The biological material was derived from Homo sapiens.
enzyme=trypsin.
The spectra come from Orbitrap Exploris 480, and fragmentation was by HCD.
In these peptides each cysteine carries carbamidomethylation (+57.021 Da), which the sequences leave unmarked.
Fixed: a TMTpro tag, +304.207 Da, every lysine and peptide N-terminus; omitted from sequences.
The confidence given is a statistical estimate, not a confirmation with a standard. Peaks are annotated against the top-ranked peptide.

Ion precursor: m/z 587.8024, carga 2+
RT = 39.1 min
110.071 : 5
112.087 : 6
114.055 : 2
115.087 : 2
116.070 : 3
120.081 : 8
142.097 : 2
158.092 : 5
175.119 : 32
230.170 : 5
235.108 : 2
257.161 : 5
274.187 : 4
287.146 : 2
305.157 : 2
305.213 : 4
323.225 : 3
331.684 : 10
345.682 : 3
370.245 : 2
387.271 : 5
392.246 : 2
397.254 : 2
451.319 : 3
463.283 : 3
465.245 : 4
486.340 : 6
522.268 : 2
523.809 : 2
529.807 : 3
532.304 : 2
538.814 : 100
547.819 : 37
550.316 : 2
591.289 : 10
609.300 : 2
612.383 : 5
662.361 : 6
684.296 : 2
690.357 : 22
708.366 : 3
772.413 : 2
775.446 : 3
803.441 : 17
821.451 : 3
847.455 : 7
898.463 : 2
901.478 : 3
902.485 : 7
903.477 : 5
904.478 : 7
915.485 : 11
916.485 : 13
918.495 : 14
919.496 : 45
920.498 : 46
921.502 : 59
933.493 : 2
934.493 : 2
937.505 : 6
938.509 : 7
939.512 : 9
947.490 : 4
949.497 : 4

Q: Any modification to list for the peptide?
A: Yes. Modification entry: phosphorylation on S3.

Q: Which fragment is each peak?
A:
175.119,y(1) +R
274.187,y(2) +V
387.271,y(3) +L
486.340,y(4) +V
465.245,b(1) +C
522.268,b(2) +G
158.092,y(1)-NH3
257.161,y(2)-NH3
370.245,y(3)-NH3
612.383,y(6)-H3PO4
591.289,b(3)-H3PO4
690.357,b(4)-H3PO4
803.441,b(5)-H3PO4
538.814,parent-H3PO4++
112.087,Imm-R-NH3
305.213,whole tag

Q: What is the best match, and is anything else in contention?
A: CGS[+79.9663]VLVR
Confidence in the match: 99%